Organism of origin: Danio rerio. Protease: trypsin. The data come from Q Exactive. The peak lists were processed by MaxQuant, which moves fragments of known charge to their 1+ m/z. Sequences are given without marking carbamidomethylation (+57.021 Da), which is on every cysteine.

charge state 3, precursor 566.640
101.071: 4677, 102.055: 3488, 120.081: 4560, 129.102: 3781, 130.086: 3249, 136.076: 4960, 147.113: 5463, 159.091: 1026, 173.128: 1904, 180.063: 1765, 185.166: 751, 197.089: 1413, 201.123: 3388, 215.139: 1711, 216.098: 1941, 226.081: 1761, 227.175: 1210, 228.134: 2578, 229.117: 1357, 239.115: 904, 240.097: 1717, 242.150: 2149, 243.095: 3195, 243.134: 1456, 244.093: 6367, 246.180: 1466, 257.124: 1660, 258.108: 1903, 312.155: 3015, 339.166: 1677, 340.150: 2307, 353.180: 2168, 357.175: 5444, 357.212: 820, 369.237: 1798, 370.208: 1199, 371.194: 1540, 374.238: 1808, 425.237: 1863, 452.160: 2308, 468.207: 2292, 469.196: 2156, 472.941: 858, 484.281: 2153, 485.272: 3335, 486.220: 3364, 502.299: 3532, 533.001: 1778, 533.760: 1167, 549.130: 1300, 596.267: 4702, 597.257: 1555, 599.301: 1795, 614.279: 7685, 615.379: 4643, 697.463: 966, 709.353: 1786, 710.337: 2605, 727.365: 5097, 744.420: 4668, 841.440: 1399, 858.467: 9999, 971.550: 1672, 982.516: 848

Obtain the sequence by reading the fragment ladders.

In neutral form, the 3+ precursor at m/z 566.640 has a mass of 1696.898 Da.

In the y series, reading runs from the C-terminus and begins at water plus a proton (19.018):
y1 147.113: +128.095 = K
y2 246.180: +99.067 = V
y3 374.238: +128.058 = Q
y4 502.299: +128.061 = Q
y5 615.379: +113.080 = L/I
y6 744.420: +129.041 = E
y7 858.467: +114.047 = N
y8 971.550: +113.083 = L/I
End of the y ladder to MH+: 726.36 = residues left unassigned

b series, N-terminal end first, starting from the mass of a proton (1.007):
b2 244.093: +243.086 = a gap (could be D + Q, or E + N, or G + W, in either order)
b3 357.175: +113.082 = L/I
b4 486.220: +129.045 = E
b5 614.279: +128.059 = Q
b6 727.365: +113.086 = L/I

From these steps alone: <gap 243.086>LEQLLNELQQVK. Any L could be I.

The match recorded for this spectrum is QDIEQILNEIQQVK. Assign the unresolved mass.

The gap of 243.086 is QD, calculated 243.086.
The peptide's calculated mass is 1696.900 Da.

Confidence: near certain, 99%
Fragment matches: 101.071 -> a(1), 102.055 -> imm(E), 129.102 -> y(1)-H2O, 130.086 -> y(1)-NH3, 147.113 -> y(1), 201.123 -> int. DI-CO, 215.139 -> int. IE-CO, 216.098 -> a(2), 226.081 -> b(2)-H2O, 227.175 -> int. IL, 228.134 -> int. LN, 229.117 -> int. DI, 240.097 -> int. EQ-H2O, 242.150 -> int. QI, 243.134 -> int. IE, 244.093 -> b(2), 246.180 -> y(2), 257.124 -> int. QQ, 258.108 -> int. EQ, 339.166 -> b(3)-H2O, 340.150 -> b(3)-NH3, 353.180 -> int. IEQ-H2O, 357.175 -> b(3), 357.212 -> y(3)-NH3, 370.208 -> int. IQQ, 371.194 -> int. IEQ, 374.238 -> y(3), 468.207 -> b(4)-H2O, 469.196 -> b(4)-NH3, 485.272 -> y(4)-NH3, 486.220 -> b(4), 502.299 -> y(4), 596.267 -> b(5)-H2O, 597.257 -> b(5)-NH3, 614.279 -> b(5), 615.379 -> y(5), 709.353 -> b(6)-H2O, 710.337 -> b(6)-NH3, 727.365 -> b(6), 744.420 -> y(6), 841.440 -> y(7)-NH3, 858.467 -> y(7), 971.550 -> y(8)